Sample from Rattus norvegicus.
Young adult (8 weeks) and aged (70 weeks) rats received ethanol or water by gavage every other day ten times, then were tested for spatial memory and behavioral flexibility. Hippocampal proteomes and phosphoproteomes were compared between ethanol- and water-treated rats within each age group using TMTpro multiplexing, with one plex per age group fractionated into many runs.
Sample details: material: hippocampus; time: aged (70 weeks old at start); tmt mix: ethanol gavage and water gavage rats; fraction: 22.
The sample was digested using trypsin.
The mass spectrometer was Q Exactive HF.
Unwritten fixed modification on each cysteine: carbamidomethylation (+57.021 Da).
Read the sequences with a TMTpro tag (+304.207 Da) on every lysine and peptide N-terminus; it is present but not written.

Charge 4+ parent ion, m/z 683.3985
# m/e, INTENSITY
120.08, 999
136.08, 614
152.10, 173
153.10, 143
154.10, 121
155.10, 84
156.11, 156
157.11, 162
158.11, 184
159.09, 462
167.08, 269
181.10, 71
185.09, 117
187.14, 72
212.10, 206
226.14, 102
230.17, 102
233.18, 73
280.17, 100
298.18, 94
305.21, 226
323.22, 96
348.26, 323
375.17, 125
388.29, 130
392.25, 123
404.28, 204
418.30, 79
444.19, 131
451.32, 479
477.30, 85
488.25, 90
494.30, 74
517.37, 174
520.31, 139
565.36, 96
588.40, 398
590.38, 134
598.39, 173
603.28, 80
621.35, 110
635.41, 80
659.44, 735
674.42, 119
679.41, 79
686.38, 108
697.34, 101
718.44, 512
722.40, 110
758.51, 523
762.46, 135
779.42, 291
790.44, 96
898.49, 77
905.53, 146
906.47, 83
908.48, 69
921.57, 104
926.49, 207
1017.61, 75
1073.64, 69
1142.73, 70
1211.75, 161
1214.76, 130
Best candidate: ATLQWIAASELGIPTIYFK, high, 90%
Mods: only the fixed ones; Formula: C118[13C]14H206N24[15N]4O33; Precursor mass error: -0.2 ppm; Intensity explained: 36%; Bond coverage: 6 of 18; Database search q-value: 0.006; Source protein: A-kinase anchor protein SPHKAP (Sphkap, P0C6C0); Species: Rattus norvegicus; Neutral mass: 2729.565 Da
Peak labels:
imm F: 120.08
imm Y: 136.08
b4: 718.44
y1: 451.32
imm W: 159.09
a1: 348.26
cleaved tag: 305.21
y2: 598.39
y14-17^2+: 905.53
b3: 590.38
b2: 477.30
b6: 1017.61